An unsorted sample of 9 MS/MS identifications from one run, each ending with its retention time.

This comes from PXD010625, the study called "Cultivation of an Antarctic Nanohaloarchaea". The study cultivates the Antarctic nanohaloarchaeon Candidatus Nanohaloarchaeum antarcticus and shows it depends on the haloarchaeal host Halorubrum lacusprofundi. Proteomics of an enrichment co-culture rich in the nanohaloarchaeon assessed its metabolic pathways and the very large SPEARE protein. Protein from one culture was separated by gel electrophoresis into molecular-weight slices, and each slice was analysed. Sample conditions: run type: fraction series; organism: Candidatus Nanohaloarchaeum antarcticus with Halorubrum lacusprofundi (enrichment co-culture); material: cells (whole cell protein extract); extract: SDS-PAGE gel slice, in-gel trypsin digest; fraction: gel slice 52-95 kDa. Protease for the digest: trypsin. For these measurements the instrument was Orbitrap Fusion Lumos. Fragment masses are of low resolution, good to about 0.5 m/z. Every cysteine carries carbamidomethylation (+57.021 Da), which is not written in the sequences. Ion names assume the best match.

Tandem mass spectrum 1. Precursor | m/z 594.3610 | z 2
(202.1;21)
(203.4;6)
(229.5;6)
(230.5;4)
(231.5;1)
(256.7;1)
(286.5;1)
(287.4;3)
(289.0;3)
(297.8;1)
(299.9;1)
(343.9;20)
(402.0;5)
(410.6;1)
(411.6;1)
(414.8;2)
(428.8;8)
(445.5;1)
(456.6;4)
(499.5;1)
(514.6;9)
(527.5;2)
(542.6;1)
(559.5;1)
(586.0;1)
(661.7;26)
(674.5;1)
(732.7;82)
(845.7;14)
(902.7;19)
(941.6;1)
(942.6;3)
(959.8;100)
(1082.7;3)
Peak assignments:
  514.6 y4
  661.7 y5
  732.7 y6
  845.7 y7
  902.7 y8
  959.8 y9
  229.5 b2
  456.6 b5
  527.5 b6
  942.6 y9-NH3
Peptide candidates:
1. DLGGIAFLILR 99%
RT: 45.1 min

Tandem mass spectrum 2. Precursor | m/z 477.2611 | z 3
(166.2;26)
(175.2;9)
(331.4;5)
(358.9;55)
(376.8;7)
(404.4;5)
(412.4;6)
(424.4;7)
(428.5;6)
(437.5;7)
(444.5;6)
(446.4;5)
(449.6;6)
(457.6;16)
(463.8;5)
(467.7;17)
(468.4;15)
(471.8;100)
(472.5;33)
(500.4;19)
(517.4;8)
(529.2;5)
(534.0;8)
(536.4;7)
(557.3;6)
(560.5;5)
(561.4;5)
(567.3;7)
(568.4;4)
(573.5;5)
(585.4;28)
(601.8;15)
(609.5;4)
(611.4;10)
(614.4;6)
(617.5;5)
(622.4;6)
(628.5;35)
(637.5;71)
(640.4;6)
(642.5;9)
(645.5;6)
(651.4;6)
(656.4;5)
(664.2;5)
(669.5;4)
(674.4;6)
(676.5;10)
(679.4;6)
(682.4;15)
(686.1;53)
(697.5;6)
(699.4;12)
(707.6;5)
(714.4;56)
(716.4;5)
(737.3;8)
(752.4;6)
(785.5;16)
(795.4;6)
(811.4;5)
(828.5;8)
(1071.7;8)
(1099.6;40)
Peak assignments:
  175.2 y1
  331.4 y2
  166.2 y2++
  517.4 y4
  645.5 y5
  716.4 y6
  358.9 y6++
  1071.7 y9
  536.4 y9++
  601.8 y10++
  637.5 y11++
  472.5 b4
  585.4 b5
  714.4 b6
  785.5 b7
  457.6 b8++
  1099.6 b10
  628.5 b11++
  699.4 y6-NH3
  567.3 b5-H2O
Peptide candidates:
1. RAMILEAQGERR 99%
RT: 23.6 min

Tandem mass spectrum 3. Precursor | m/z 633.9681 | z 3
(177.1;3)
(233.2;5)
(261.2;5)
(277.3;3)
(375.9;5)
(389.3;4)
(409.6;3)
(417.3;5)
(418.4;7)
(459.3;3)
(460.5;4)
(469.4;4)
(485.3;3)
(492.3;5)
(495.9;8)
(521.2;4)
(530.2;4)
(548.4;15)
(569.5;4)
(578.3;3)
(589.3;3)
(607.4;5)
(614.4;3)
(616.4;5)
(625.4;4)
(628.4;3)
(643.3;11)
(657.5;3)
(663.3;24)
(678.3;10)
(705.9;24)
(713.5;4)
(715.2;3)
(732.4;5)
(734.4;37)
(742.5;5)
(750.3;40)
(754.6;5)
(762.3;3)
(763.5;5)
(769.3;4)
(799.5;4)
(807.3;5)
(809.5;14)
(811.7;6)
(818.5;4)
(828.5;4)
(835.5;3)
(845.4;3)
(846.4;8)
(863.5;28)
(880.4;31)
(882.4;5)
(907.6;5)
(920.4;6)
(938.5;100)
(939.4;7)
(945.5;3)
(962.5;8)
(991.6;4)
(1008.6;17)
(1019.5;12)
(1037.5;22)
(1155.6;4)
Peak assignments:
  417.3 y3
  548.4 y4
  663.3 y5
  734.4 y6
  938.5 y8
  1037.5 y9
  261.2 b5++
  750.3 b7
  962.5 b9
  1019.5 b10
  742.5 b14++
  920.4 y8-H2O
  389.3 b4-NH3
  732.4 b7-H2O
  845.4 b8-H2O
  846.4 b8-NH3
  863.5 b8 or b16++
  939.4 y8 iso1
Peptide candidates:
1. GYKGDNDLVGFADMLER 99%
RT: 36.8 min

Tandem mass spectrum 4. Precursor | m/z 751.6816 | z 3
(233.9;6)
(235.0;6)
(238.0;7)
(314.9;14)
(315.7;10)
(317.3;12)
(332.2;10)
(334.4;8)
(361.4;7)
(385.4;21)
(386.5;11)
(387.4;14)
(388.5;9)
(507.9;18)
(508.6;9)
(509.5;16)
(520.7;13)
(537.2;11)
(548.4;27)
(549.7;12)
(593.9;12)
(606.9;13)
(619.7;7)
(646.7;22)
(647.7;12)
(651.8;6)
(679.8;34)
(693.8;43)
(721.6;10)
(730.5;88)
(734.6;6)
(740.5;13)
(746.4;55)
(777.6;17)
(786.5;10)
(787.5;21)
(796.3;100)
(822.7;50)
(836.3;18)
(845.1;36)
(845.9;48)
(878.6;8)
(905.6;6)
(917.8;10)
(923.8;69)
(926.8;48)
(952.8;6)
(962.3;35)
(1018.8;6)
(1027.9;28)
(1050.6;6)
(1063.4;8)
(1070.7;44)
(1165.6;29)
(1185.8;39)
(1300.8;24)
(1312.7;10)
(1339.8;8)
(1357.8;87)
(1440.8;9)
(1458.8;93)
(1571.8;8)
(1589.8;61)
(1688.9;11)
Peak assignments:
  822.7 y7
  923.8 y8
  1070.7 y9
  1185.8 y10
  1300.8 y11
  1357.8 y12
  1458.8 y13
  1589.8 y14
  1688.9 y15
  845.1 y15++
  926.8 y16++
  962.3 y17++
  1027.9 y18++
  1063.4 y19++
  905.6 y8-H2O
  1339.8 y12-H2O
  1571.8 y14-H2O
  836.3 y15-H2O++
  917.8 y16-H2O++
  1018.8 y18-H2O++
  548.4 b5-NH3
  878.6 b8-H2O
  1050.6 b10-H2O
  1165.6 b11-H2O
  1312.7 b12-H2O
Peptide candidates:
1. QAMAYVMTGDDFTESVFKGR 99%
RT: 35.7 min

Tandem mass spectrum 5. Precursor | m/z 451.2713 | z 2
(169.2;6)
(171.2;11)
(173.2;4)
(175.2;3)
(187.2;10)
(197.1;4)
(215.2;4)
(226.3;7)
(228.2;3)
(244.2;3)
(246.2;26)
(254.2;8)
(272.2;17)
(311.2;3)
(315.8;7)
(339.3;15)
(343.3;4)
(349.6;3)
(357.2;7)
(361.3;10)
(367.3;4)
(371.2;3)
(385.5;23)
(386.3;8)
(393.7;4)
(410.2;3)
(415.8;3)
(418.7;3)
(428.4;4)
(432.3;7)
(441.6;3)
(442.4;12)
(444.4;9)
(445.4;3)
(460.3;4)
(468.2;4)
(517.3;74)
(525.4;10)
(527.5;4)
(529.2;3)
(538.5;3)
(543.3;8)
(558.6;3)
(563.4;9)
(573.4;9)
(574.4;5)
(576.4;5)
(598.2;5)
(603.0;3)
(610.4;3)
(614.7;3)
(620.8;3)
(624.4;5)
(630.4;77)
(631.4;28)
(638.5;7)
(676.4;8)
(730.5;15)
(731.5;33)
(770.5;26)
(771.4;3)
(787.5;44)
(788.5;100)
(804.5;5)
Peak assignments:
  246.2 y2
  361.3 y3
  460.3 y4
  517.3 y5
  630.4 y6
  731.5 y7
  788.5 y8
  171.2 b2
  272.2 b3
  228.2 y2-H2O
  343.3 y3-H2O
  770.5 y8-H2O
  254.2 b3-H2O
  367.3 b4-H2O
  638.5 b7-H2O
  244.2 a3
  631.4 y6 iso1
Peptide candidates:
1. LGTIGVDVK 99%
RT: 28.5 min

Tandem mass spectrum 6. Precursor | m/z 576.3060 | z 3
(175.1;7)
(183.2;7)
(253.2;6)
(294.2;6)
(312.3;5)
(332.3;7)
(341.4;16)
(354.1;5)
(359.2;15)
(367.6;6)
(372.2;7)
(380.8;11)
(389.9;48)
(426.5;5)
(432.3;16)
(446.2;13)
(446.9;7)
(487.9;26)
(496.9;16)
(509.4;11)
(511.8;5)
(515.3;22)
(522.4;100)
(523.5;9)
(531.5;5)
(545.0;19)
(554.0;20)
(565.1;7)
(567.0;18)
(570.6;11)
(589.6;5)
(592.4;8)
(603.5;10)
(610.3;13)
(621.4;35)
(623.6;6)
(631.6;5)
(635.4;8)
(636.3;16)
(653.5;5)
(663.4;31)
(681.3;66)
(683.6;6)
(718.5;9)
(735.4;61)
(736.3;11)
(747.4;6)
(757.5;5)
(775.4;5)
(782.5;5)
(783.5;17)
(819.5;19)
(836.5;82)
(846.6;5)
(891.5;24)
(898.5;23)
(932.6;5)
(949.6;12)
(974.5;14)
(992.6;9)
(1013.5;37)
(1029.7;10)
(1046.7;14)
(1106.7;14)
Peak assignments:
  175.1 y1
  359.2 y3
  522.4 y4
  621.4 y5
  735.4 y6
  836.5 y7
  949.6 y8
  1046.7 y9
  372.2 b3
  509.4 b4
  610.3 b5
  681.3 b6
  341.4 b6++
  389.9 b7++
  891.5 b8
  446.2 b8++
  992.6 b9
  496.9 b9++
  1106.7 b10
  554.0 b10++
  718.5 y6-NH3
  932.6 y8-NH3
  354.1 b3-H2O
  592.4 b5-H2O
  663.4 b6-H2O
  380.8 b7-H2O++
  974.5 b9-H2O
  487.9 b9-H2O++
  545.0 b10-H2O++
  603.5 b11++ or y5-H2O
  819.5 y7-NH3 or y14-H2O++
  570.6 prec-H2O+++
  523.5 y4 iso1
  736.3 y6 iso1
Peptide candidates:
1. AYHHTAPITNVYAIR 99%
RT: 27.7 min

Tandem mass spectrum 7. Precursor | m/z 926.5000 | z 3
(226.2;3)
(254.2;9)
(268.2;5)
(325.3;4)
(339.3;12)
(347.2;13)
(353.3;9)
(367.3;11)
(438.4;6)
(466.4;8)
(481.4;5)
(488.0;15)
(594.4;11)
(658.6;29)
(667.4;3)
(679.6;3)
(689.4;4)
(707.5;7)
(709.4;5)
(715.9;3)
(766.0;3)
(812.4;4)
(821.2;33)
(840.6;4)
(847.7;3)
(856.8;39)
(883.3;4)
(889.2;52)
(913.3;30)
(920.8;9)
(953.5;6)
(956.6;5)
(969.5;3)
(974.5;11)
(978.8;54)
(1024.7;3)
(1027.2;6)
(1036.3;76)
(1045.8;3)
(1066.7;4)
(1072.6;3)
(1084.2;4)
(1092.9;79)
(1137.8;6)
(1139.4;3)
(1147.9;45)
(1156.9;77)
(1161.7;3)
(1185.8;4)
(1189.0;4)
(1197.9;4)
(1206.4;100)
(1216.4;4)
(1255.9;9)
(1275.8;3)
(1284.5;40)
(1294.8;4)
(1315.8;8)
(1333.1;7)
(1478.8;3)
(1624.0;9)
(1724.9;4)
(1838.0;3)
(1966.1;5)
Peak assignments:
  347.2 y3
  689.4 y7
  974.5 y9
  488.0 y9++
  1315.8 y12
  658.6 y12++
  715.9 y13++
  821.2 y15++
  913.3 y17++
  978.8 y18++
  1036.3 y19++
  1092.9 y20++
  1156.9 y21++
  1206.4 y22++
  1255.9 y23++
  1284.5 y24++
  889.2 y25+++
  268.2 b3
  367.3 b4
  466.4 b5
  594.4 b6
  707.5 b7
  953.5 b9
  1066.7 b10
  1137.8 b11
  1216.4 b23++
  956.6 y9-H2O
  1072.6 y10-NH3
  1624.0 y15-NH3
  847.7 y16-H2O++
  1027.2 y19-H2O++
  339.3 a4
  438.4 a5
  679.6 a7
  856.8 y16++ or y24+++
  920.8 prec-H2O+++
Peptide candidates:
1. LPGVVQLDMLAPLDLLDERGLGDATR 99%
RT: 44.5 min

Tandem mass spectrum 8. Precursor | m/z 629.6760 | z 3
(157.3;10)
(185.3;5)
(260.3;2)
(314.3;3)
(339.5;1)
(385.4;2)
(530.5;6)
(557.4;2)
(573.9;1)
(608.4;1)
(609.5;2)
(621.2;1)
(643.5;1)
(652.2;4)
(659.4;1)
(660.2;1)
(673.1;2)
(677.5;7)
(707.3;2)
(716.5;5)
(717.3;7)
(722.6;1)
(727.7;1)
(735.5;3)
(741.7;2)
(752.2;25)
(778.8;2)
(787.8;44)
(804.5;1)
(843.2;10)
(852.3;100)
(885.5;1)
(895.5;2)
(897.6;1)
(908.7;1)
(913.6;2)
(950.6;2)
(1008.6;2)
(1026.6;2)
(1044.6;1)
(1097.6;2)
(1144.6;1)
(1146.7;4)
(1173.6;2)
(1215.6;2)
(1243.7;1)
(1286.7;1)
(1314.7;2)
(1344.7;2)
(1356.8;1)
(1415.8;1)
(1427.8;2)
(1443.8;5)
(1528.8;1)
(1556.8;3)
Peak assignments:
  260.3 y2
  530.5 y6
  677.5 y7
  950.6 y9
  1146.7 y11
  652.2 y12++
  716.5 y13++
  752.2 y14++
  787.8 y15++
  852.3 y16++
  185.3 b2
  314.3 b3
  385.4 b4
  843.2 y16-H2O++
  157.3 a2
  557.4 a6
Peptide candidates:
1. AIEAAERPVCLFGGGVIK 99%
RT: 34.0 min

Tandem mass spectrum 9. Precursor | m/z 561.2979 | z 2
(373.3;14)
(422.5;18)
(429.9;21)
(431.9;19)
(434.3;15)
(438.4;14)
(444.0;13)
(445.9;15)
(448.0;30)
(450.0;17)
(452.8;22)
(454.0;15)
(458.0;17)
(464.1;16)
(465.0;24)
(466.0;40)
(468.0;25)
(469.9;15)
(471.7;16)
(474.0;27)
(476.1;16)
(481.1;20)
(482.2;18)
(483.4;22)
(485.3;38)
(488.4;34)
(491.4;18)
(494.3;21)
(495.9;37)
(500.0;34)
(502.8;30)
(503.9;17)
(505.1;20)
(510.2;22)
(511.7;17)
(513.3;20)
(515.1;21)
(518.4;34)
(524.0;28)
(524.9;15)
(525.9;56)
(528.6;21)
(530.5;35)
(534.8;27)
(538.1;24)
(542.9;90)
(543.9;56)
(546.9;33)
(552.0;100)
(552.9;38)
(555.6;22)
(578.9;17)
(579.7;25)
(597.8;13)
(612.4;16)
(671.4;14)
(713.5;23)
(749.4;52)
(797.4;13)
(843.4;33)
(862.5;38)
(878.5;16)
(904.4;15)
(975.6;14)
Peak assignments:
  483.4 y4
  612.4 y5
  749.4 y6
  862.5 y7
  431.9 y7++
  495.9 y8++
  373.3 b3
  510.2 b4
  904.4 b7
  975.6 b8
  488.4 b8++
  552.0 prec-H2O++
Peptide candidates:
1. MKLHEHQAK 99%
RT: 18.3 min